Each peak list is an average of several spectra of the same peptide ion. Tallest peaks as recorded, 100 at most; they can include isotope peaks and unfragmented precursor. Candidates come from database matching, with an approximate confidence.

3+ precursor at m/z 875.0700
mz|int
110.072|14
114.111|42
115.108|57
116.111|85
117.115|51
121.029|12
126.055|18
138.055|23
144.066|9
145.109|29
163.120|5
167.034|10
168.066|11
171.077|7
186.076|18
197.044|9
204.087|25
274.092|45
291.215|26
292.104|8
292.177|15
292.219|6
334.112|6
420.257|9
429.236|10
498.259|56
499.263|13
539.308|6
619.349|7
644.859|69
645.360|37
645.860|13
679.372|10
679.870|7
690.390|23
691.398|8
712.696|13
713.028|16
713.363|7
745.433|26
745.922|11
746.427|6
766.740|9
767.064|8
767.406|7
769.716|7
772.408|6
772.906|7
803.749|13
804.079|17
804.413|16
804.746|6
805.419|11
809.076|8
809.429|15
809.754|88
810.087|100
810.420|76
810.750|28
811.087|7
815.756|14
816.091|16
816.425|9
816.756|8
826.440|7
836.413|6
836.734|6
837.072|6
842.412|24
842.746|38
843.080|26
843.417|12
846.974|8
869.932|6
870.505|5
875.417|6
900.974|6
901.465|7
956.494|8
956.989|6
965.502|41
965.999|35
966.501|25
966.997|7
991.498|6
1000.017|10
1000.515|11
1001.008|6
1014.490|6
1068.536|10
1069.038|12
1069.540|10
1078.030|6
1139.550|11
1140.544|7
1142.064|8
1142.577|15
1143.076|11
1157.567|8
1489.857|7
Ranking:
- [iTRAQ4plex]-FHS[Phospho]PSTTWS[Phospho]PNK[iTRAQ4plex]DAAQEK[iTRAQ4plex], 0.75
- [iTRAQ4plex]-FHSPS[Phospho]TTWS[Phospho]PNK[iTRAQ4plex]DAAQEK[iTRAQ4plex], 0.20
These differ only in where the modification sits.
Peak identities, assuming the first:
| m/z | ion |
|---|---|
| 110.07 | imm(H) |
| 114.11 | reporter |
| 115.11 | reporter |
| 116.11 | reporter |
| 117.12 | reporter |
| 145.11 | whole tag |
| 291.22 | y1 |
| 292.18 | b1 |
| 292.22 | y1+i |
| 420.26 | y2 |
| 429.24 | b2 |
| 498.26 | b3-98 |
| 499.26 | b3-98+i |
| 539.31 | y7^2 |
| 619.35 | y4 |
| 644.86 | y9^2 |
| 645.36 | y9^2+i |
| 645.86 | y9^2+2i |
| 679.37 | y10-98^2 |
| 679.87 | y10-98^2+i |
| 690.39 | y5 |
| 691.40 | y5+i |
| 772.41 | y11-98^2 |
| 772.91 | y11-98^2+i |
| 842.41 | precursor-98^3 |
| 842.75 | precursor-98^3+i |
| 843.08 | precursor-98^3+2i |
| 843.42 | precursor-98^3+3i |
| 965.50 | y15-98^2 |
| 966.00 | y15-98^2+i |
| 966.50 | y15-98^2+2i |
| 967.00 | y15-98^2+3i |
| 1014.49 | y15^2 |

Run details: Derived from Mus musculus. Fragmentation mode: HCD.